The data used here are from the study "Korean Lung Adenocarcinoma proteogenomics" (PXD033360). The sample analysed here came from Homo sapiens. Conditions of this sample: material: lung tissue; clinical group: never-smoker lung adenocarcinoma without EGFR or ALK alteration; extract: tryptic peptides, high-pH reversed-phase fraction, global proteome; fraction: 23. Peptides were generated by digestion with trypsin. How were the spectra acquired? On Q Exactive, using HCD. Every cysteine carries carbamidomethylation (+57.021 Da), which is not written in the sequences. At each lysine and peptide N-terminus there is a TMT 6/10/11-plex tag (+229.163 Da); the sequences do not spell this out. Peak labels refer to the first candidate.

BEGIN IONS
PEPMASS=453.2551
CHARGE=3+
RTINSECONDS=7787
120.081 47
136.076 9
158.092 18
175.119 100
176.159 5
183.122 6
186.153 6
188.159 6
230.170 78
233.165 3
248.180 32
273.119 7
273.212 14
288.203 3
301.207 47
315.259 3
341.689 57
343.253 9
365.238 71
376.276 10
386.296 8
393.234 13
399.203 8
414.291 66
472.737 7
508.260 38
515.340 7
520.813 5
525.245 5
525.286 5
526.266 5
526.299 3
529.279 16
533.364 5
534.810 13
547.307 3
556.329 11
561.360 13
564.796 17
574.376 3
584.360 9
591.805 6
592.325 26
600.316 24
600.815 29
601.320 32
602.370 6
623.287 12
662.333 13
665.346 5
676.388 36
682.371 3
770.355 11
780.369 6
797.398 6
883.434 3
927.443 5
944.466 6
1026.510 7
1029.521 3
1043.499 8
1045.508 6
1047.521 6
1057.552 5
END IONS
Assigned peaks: y1 at 175.119, cleaved tag at 230.170, b2 at 414.291, y5++ at 341.689, immonium F at 120.081, b1 at 301.207, y4-H2O at 508.260, b4 at 676.388, b8++ at 592.325, y1-NH3 at 158.092, y8++ at 529.279, a1 at 273.212, b3 at 561.360, a2 at 386.296, y6++ at 399.203, y7++ at 472.737, y7 at 944.466, y6-NH3 at 780.369, y6 at 797.398, y5-NH3 at 665.346, a3 at 533.364, y7-NH3 at 927.443, y4 at 526.266, y8 at 1057.552, y5 at 682.371
Best hit: ALFDRVDHR (0.40); or AFLDRVDHR (0.15); or AFLDRVHDR (0.15)
Two adjacent residues could be the other way round.
Precursor neutral mass: 1356.743 Da